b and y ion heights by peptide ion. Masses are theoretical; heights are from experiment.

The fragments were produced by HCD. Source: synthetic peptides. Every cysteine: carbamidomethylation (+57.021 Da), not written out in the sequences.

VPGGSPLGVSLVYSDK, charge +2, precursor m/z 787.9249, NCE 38
#1 [147.113, 398] y1
#2 [197.128, 157] b2
#3 [254.150, 58] b3
#4 [262.140, 471] y2
#5 [311.171, 96] b4
#6 [349.172, 827] y3
#7 [398.203, 121] b5
#8 [512.235, 1000] y4
#9 [589.327, 58] y11^2
#10 [608.340, 45] b7
#11 [611.304, 367] y5
#12 [665.362, 217] b8
#13 [724.388, 160] y6
#14 [738.391, 61] y15^2
#15 [764.430, 43] b9
#16 [811.420, 471] y7
#17 [851.462, 46] b10
#18 [910.488, 108] y8
#19 [964.546, 92] b11
#20 [967.509, 440] y9
#21 [1063.615, 15] b12
#22 [1080.594, 140] y10
#23 [1177.646, 336] y11
#24 [1264.678, 34] y12
#25 [1321.700, 33] y13
#26 [1378.721, 95] y14
#27 [1475.774, 13] y15

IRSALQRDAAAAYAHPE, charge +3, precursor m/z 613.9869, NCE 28
#1 [148.060, 30] y1
#2 [245.113, 804] y2
#3 [270.192, 8] b2
#4 [382.172, 33] y3
#5 [413.256, 17] b7^2
#6 [453.209, 5] y4
#7 [470.770, 44] b8^2
#8 [577.325, 8] b11^2
#9 [612.844, 52] b12^2
#10 [687.310, 8] y6
#11 [694.376, 81] b13^2
#12 [729.894, 444] b14^2
#13 [785.884, 26] y15^2
#14 [798.424, 1000] b15^2
#15 [829.384, 7] y8
#16 [900.421, 10] y9

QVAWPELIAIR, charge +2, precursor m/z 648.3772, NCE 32
#1 [175.119, 50] y1
#2 [228.134, 149] b2
#3 [288.203, 10] y2
#4 [299.171, 201] b3
#5 [359.240, 34] y3
#6 [406.255, 88] y7^2
#7 [472.324, 29] y4
#8 [485.251, 20] b4
#9 [499.295, 14] y8^2
#10 [585.408, 87] y5
#11 [714.451, 45] y6
#12 [811.504, 1000] y7
#13 [997.583, 171] y8
#14 [1068.620, 358] y9
#15 [1167.688, 17] y10